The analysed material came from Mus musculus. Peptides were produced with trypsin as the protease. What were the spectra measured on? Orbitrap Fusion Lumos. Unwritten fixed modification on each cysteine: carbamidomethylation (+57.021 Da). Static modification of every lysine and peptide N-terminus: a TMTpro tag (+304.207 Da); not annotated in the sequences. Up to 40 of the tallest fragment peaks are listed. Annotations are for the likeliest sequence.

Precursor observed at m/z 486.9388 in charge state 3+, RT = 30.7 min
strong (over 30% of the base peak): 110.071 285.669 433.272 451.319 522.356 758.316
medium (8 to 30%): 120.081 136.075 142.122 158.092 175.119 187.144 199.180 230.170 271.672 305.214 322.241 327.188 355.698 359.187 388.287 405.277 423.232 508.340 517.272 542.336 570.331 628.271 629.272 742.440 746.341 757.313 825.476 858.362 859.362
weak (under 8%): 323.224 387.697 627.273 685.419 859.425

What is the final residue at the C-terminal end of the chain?
Lysine, i.e. K.

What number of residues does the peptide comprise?
The peptide is 7 residues long.

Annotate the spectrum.
451.32 [y1 +K] | 522.36 [y2 +A] | 685.42 [y3 +Y] | 742.44 [y4 +G] | 433.27 [b1 +Q] | 570.33 [b2 +H] | 285.67 [b2^2+] | 359.19 [b3^2+ +M[Oxidation]] | 387.70 [b4^2+ +G] | 825.48 [y5-CH4SO] | 405.28 [a1] | 542.34 [a2] | 110.07 [immonium H] | 136.08 [immonium Y] | 305.21 [whole tag]

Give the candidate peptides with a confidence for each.
- QHM[Oxidation]GYAK | 99%

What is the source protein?
Luc7-like protein 3 (Luc7l3, Q5SUF2), residues 216 to 222.